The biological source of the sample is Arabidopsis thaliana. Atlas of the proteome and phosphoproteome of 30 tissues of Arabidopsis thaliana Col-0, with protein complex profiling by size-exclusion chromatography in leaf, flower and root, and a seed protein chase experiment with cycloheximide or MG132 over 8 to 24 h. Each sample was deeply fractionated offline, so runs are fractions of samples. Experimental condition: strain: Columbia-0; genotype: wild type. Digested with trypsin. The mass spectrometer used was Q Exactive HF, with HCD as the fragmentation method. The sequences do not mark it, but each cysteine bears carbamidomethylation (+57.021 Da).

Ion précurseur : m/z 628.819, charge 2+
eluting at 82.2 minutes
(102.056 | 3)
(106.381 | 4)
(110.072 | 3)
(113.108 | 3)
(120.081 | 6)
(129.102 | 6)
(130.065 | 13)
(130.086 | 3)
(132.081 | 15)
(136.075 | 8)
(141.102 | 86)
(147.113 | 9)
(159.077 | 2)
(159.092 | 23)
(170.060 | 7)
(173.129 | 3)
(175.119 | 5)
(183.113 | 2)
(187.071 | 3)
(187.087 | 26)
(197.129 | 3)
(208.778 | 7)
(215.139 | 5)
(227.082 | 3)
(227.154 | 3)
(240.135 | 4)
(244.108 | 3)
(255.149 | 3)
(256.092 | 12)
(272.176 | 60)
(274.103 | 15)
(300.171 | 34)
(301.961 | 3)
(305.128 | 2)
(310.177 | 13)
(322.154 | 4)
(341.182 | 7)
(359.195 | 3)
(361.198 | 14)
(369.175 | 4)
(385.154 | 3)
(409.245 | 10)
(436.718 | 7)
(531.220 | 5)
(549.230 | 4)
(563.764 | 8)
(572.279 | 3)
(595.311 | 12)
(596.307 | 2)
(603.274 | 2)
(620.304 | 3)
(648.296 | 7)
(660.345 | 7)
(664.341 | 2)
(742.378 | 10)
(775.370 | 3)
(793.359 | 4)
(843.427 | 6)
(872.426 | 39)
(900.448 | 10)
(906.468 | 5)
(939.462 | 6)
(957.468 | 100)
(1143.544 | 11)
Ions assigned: [(147.113, "y1"), (310.177, "y2"), (409.245, "y3"), (595.311, "y5"), (742.378, "y6"), (843.427, "y7"), (900.448, "y8"), (957.468, "y9"), (1143.544, "y10"), (572.279, "y10(2+)"), (300.171, "b2"), (129.102, "y1-H2O"), (130.086, "y1-NH3"), (939.462, "y9-H2O"), (563.764, "y10-NH3(2+)"), (272.176, "a2"), (620.304, "precursor-NH3(2+)"), (159.077, "internal-GT"), (187.071, "internal-GE"), (244.108, "internal-WG"), (102.056, "imm. E"), (120.081, "imm. F"), (136.075, "imm. Y"), (159.092, "imm. W")]
Putative peptide: LWGGTFGEVYK [99%]
Elemental formula: C61H85N13O16 | Calculated monoisotopic mass: 1255.6237 Da | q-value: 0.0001 | Measured neutral mass: 1255.623 Da